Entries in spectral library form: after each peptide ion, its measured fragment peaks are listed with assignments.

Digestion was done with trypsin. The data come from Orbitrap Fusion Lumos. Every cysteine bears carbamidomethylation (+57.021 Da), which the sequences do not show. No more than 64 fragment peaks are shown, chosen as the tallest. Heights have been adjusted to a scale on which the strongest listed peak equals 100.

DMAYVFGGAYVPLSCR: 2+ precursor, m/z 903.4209
136.076:13.2 [Y immonium]
171.076:3.0
175.119:5.9 [y1]
186.087:1.1 [int GGA]
203.084:1.1 [int MA]
207.113:5.4 [int AY-CO]
211.143:1.5 [int PL]
219.079:18.1 [a2]
219.148:1.2
235.107:7.5 [int AY]
235.143:5.1 [int YV-CO]
247.074:37.5 [b2]
249.071:1.2
262.119:1.6 [int FGG]
263.139:3.6 [int YV]
273.091:1.5
273.124:2.9
289.151:1.8
298.175:1.7 [int PLS]
318.111:73.5 [b3]
333.154:2.4 [int FGGA]
334.174:3.7 [int AYV]
335.149:1.7 [y2]
346.141:1.3
349.150:2.3 [int GGAY]
366.147:3.1 [int MAY]
372.158:2.7
378.163:2.7
387.200:1.7
394.141:1.8
405.154:4.0 [y3-NH3]
417.177:2.1
420.224:1.4
422.180:4.5 [y3]
436.153:1.9
449.203:2.4
451.198:1.2
453.177:4.8 [a4]
468.225:2.9
481.174:16.3 [b4]
496.216:3.4
504.242:1.7
519.246:1.8
535.224:1.2
550.265:2.9
552.248:1.6 [a5]
567.285:2.7
572.284:4.3
580.242:4.5 [b5]
595.294:1.4
596.286:1.4
598.274:1.2
615.291:19.0 [y5-NH3]
632.317:60.4 [y5]
731.384:14.0 [y6]
894.449:24.0 [y7]
965.486:9.1 [y8]
1022.506:25.7 [y9]
1079.527:68.7 [y10]
1209.581:1.5
1210.566:1.3
1226.595:100.0 [y11]
1325.660:30.6 [y12]
1488.731:4.3 [y13]
Conf.: confident, 99%

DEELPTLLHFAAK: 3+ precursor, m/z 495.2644
102.055:7.4 [E immonium]
110.071:2.7 [H immonium]
120.081:1.9 [F immonium]
129.102:5.9 [y1-H2O]
130.086:4.3 [y1-NH3]
147.113:7.6 [y1]
154.050:1.7
157.060:2.8
171.112:10.1 [int PT-CO]
172.061:2.7
178.189:1.8
181.060:18.4
181.097:6.5 [int PT-H2O]
185.056:2.3
187.144:2.5 [int TL-CO]
197.128:5.9 [int TL-H2O]
199.071:9.8
199.107:11.7 [int PT]
200.055:2.1
211.143:1.7 [int LP]
215.139:20.6 [int TL]
217.082:59.4 [a2]
218.150:5.9 [y2]
225.123:1.9 [int EL-H2O]
243.134:2.8 [int EL]
245.076:42.7 [b2]
251.150:1.9 [int LH]
285.133:3.7 [int HF]
287.161:1.8 [y5²⁺]
289.186:4.8 [y3]
294.180:6.8 [int LPT-H2O]
296.088:2.6
312.191:6.7 [int LPT]
346.127:1.8 [a3]
356.108:4.9 [b3-H2O]
356.171:2.1 [int HFA]
364.234:2.3 [int LLH]
374.118:20.0 [b3]
397.279:3.0
398.218:2.9 [int LHF]
425.276:3.9 [int LPTL]
427.210:2.9 [int HFAA]
436.255:12.8 [y4]
469.256:1.6 [int LHFA]
534.343:2.9
540.292:2.4
555.835:2.9 [y10²⁺]
562.336:5.9 [int PTLLH]
573.314:25.1 [y5]
582.338:2.1
612.349:2.6
653.372:3.3
683.385:1.9
686.395:26.4 [y6]
709.405:5.2 [int PTLLHF]
754.423:3.9
780.438:10.9
799.481:27.8 [y7]
851.476:7.6
882.518:5.4 [y8-H2O]
900.529:41.5 [y8]
910.512:10.7
979.577:5.9 [y9-H2O]
997.580:100.0 [y9]
Conf.: confident, 99%

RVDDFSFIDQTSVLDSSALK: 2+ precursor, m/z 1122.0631
116.569:2.9
121.472:2.9
126.491:2.9
129.102:18.2 [y1-H2O]
130.086:15.4 [y1-NH3]
134.105:3.4
147.113:27.6 [y1]
178.215:9.7
203.066:5.2 [int DS]
228.098:11.0
229.118:5.1 [int ID]
244.094:11.8 [int DQ]
256.177:5.0 [b2]
260.197:30.4 [y2]
272.089:5.0
331.234:14.3 [y3]
331.601:4.5
343.125:5.6
357.174:6.5 [int IDQ]
361.134:5.6 [int DSSA]
371.204:32.8 [b3]
414.247:5.9
418.266:14.1 [y4]
429.318:4.7
469.207:9.3 [b4-NH3]
474.222:5.5
486.231:59.7 [b4]
505.298:35.1 [y5]
548.255:6.9
620.328:13.2 [y6]
633.299:8.9 [b5]
653.815:4.9
654.302:8.4 [b11-NH3²⁺]
697.314:6.8
697.826:17.1
698.817:6.1
720.331:13.9 [b6]
733.411:20.0 [y7]
747.363:6.9
826.625:5.6
832.468:5.6
839.407:8.8 [a7]
867.400:38.7 [b7]
952.490:12.3 [a8]
980.483:41.8 [b8]
1078.477:8.2 [b9-NH3]
1079.498:6.6
1095.506:96.6 [b9]
1113.560:11.1
1114.049:13.3
1148.618:9.7 [y11]
1223.559:24.7 [b10]
1296.632:5.4
1324.614:31.0 [b11]
1375.627:21.2
1393.660:9.9
1394.618:8.1 [b12-NH3]
1411.648:18.8 [b12]
1482.692:10.3
1483.724:10.5
1511.719:10.9
1738.818:10.9 [b15]
1739.850:8.7
2243.101:100.0
Conf.: confident, 99%

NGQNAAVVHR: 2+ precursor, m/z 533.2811
101.070:12.4 [Q immonium]
126.089:3.9
133.237:4.0
138.513:3.9
172.071:11.5 [b2]
175.119:22.8 [y1]
186.087:7.6 [int GQ]
189.098:7.8
227.590:5.2
244.165:9.3
254.296:5.4
262.397:4.7
266.077:10.7
283.104:20.6 [b3-NH3]
300.130:18.5 [b3]
312.177:24.5 [y2]
343.142:5.1
378.946:6.3
411.245:40.8 [y3]
439.232:13.1 [y8-NH3²⁺]
481.252:14.4
494.762:8.1
510.314:29.5 [y4]
516.260:7.8
524.763:6.8 [prec-NH3²⁺]
581.351:64.5 [y5]
652.388:49.1 [y6]
749.397:8.3
750.421:5.5
766.431:100.0 [y7]
1065.559:37.2 [prec]
Conf.: confident, 99%

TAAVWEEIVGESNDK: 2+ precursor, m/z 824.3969
127.086:2.8
129.102:3.2 [y1-H2O]
143.118:8.4
145.097:21.7 [a2]
147.113:4.0 [y1]
159.092:15.4 [W immonium]
173.092:57.4 [b2]
199.107:9.0
226.118:3.6 [b3-H2O]
244.129:100.0 [b3]
258.162:2.8 [int VW-CO]
259.092:4.1 [int EE]
262.139:6.7 [y2]
286.156:6.5 [int VW]
288.134:3.2 [int WE-CO]
299.101:3.4
315.202:18.3 [a4]
316.129:11.6 [int WE]
317.105:2.7
325.187:3.4 [b4-H2O]
343.197:14.4 [b4]
354.163:2.9 [int EEI-H2O]
359.157:3.3 [y3-NH3]
372.175:6.8 [int EEI]
376.182:9.6 [y3]
385.185:3.4
415.194:3.3 [int VWE]
428.136:3.9
430.207:3.0
445.169:14.2 [int WEE]
446.187:5.8 [y4-NH3]
463.214:31.6 [y4]
471.242:3.2 [int EEIV]
503.171:4.8
529.278:5.6 [b5]
530.262:3.5
541.235:2.9
544.240:5.1 [int VWEE]
558.253:8.0 [int WEEI]
574.247:3.2 [y5-H2O]
592.257:10.1 [y5]
602.240:4.2
614.237:2.7
615.282:4.7
629.327:2.7
631.267:3.0 [y6-H2O]
632.252:4.9 [y6-NH3]
640.308:3.0 [b6-H2O]
649.278:69.3 [y6]
657.321:3.6
658.317:5.9 [b6]
730.331:3.5 [y7-H2O]
731.322:4.0 [y7-NH3]
748.346:46.5 [y7]
787.360:4.0 [b7]
861.430:23.0 [y8]
972.462:5.0 [y9-H2O]
973.445:3.1 [y9-NH3]
990.472:29.6 [y9]
1101.500:8.1 [y10-H2O]
1119.514:32.9 [y10]
1288.573:3.7 [y11-NH3]
1305.592:46.5 [y11]
1404.666:6.8 [y12]
Conf.: confident, 99%